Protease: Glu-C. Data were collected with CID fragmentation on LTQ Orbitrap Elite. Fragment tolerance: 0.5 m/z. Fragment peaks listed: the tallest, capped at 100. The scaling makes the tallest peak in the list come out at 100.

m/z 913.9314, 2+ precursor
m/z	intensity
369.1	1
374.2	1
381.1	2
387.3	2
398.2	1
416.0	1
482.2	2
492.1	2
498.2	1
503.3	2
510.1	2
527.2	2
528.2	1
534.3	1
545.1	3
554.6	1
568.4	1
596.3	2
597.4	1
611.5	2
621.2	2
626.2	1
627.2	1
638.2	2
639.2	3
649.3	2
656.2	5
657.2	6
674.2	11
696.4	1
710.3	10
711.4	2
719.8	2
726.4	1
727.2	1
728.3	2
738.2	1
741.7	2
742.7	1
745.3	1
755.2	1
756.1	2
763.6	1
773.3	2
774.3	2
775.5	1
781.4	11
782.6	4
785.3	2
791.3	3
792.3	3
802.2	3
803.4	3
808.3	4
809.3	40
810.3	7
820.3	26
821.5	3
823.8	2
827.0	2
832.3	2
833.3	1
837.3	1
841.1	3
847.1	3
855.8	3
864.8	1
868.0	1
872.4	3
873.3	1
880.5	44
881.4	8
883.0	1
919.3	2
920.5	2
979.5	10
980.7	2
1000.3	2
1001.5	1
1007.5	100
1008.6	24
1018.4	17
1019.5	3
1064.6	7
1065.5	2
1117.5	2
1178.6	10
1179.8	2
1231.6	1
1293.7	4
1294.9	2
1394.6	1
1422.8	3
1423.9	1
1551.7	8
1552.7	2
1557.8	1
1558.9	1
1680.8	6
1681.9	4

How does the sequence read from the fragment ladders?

The precursor ion at m/z 913.9314 carries charge 2+, so its neutral mass is 1825.848 Da.

y ladder, starting at 19.018 for water plus a proton, read from the C-terminus:
y? 820.3: +801.3 = a gap, not read here
y? 919.3: +99.0 = V
y? 1018.4: +99.1 = V
MH+ minus the last y ion: 808.5 = a gap, not read here

b-ion series, N-terminus onward, starting at 1.007 (a proton):
b? 596.3: +595.3 = a gap, not read here
b? 710.3: +114.0 = N
b? 809.3: +99.0 = V
b? 1007.5: +198.2 = tentatively P + T, or V + V, order unknown
b? 1064.6: +57.1 = G
b? 1178.6: +114.0 = N
b? 1293.7: +115.1 = D
b? 1422.8: +129.1 = E
b? 1551.7: +128.9 = E
b? 1680.8: +129.1 = E
What remains between the final b ion and the whole peptide (MH+, less water)? 128.0 = K/Q

Result: [gap 595.3]NVVVGNDEEE(K/Q), incomplete where a mass is shown.

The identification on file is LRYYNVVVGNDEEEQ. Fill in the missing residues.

The gap of 595.3 is LRYY, calculated 595.312.
Peptide mass: 1825.848 Da (calculated).

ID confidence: 0.99
Annotated peaks: 820.3 = y7+; 919.3 = y8+; 1018.4 = y9+; 596.3 = b4+; 710.3 = b5+; 809.3 = b6+; 1007.5 = b8+; 1064.6 = b9+; 1178.6 = b10+; 1293.7 = b11+; 1422.8 = b12+; 1551.7 = b13+; 1680.8 = b14+; 387.3 = y3-H2O+; 802.2 = y7-H2O+; 791.3 = b6-H2O+; 781.4 = a6+; 880.5 = a7+; 979.5 = a8+; 711.4 = b5+ 13C; 810.3 = b6+ 13C; 1008.6 = b8+ 13C; 1019.5 = y9+ 13C; 1065.5 = b9+ 13C; 1179.8 = b10+ 13C; 1423.9 = b12+ 13C; 1552.7 = b13+ 13C; 1681.9 = b14+ 13C